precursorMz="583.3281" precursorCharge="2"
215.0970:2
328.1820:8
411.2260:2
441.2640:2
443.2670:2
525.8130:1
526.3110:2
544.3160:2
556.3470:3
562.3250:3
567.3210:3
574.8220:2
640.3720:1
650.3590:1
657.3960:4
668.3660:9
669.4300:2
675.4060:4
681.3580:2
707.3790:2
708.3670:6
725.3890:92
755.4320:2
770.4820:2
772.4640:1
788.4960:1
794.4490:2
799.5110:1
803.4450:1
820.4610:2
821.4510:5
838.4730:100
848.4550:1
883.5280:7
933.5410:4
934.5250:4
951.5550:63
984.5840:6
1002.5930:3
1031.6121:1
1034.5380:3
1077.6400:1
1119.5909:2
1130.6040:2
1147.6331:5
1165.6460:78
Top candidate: DVILGTRKTY, 99%
Modified residues: none
Chemical formula: C52H88N14O16
Theoretical neutral mass: 1164.6503 Da
Precursor mass error: -7.4 ppm
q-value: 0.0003
Protein: GPI-anchor transamidase component PIGT (PIGT, Q969N2)
Residues: 306-315
Measured neutral mass: 1164.642 Da
Order not shown by the fragments: none
What each peak is: 215.0970: b2, 328.1820: b3, 411.2260: y3, 441.2640: b4, 443.2670: int(GTRK), 525.8130: y9²⁺, 567.3210: y4, 574.8220: precursor-NH3²⁺, 650.3590: y5-H2O, 668.3660: y5, 707.3790: y6-H2O, 708.3670: y6-NH3, 725.3890: y6, 755.4320: b7, 820.4610: y7-H2O, 821.4510: y7-NH3, 838.4730: y7, 883.5280: b8, 933.5410: y8-H2O, 934.5250: y8-NH3, 951.5550: y8, 984.5840: b9, 1165.6460: precursor

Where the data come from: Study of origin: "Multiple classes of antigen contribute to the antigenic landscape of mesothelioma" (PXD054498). In terms of species, the sample is from Homo sapiens. Sample conditions: material: pleural effusion cells; clinical group: epithelioid malignant pleural mesothelioma; extract: HLA class I peptides (W6/32 immunoprecipitation). The peptides under study were measured in the absence of a protease digestion step. Analysis was carried out on Bruker Daltonics timsTOF series.